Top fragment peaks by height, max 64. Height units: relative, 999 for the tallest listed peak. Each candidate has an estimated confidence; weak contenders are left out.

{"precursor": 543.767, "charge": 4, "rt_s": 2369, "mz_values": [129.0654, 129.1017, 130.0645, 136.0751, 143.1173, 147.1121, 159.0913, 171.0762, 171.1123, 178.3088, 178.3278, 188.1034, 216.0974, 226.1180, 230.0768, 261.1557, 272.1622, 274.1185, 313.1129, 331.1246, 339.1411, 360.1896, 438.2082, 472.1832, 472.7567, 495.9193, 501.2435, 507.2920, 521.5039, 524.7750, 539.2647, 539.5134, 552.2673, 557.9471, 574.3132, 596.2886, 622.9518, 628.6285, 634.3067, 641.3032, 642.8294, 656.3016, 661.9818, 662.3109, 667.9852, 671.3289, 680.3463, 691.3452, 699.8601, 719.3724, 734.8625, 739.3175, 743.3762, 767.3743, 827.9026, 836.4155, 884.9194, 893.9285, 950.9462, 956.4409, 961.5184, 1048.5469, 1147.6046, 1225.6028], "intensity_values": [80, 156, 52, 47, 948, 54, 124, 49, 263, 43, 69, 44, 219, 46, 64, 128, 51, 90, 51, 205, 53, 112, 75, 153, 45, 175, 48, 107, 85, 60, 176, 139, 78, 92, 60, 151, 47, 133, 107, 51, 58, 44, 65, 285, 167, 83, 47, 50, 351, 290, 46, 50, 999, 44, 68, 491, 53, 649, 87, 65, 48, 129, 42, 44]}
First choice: AVTNDWSGGHVSNKPDFVNK [99%]
Molecular formula: C95H142N28O31 | Calculated mass: 2171.0396 Da | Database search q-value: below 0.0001 | Precursor neutral mass: 2171.039 Da | Order not fixed by the main ion series: A1-V2, G8-H10, N13-K14, P15-D16, F17-V18
Assigned peaks: 129.1017 y1-H2O, 143.1173 a2, 147.1121 y1, 159.0913 immonium W, 171.1123 b2, 188.1034 internal TN-CO, 216.0974 internal TN, 230.0768 internal ND, 261.1557 y2, 272.1622 b3, 274.1185 internal WS, 313.1129 internal TND-H2O, 331.1246 internal TND, 339.1411 internal SGGH, 360.1896 y6++, 438.2082 internal HVSN, 495.9193 y14+++, 501.2435 y18++++, 507.2920 y4, 524.7750 y9++, 539.2647 prec-H2O++++, 539.5134 prec-NH3++++, 557.9471 y15+++, 574.3132 y10++, 596.2886 y16+++, 634.3067 y17+++, 667.9852 y18+++, 691.3452 y13-NH3++, 699.8601 y13++, 719.3724 y6, 734.8625 y14-NH3++, 743.3762 y14++, 827.9026 y15-NH3++, 836.4155 y15++, 884.9194 y16-H2O++, 893.9285 y16++, 950.9462 y17++, 961.5184 y8, 1048.5469 y9, 1147.6046 y10

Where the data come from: Organisms in this study: Yarrowia lipolytica and Rhodotorula toruloides. Sample details: strain: IFO0880; material: cells; method: label-free data-dependent acquisition, Orbitrap Fusion Lumos. The protein sample was treated with trypsin for digestion. Fragmented using HCD.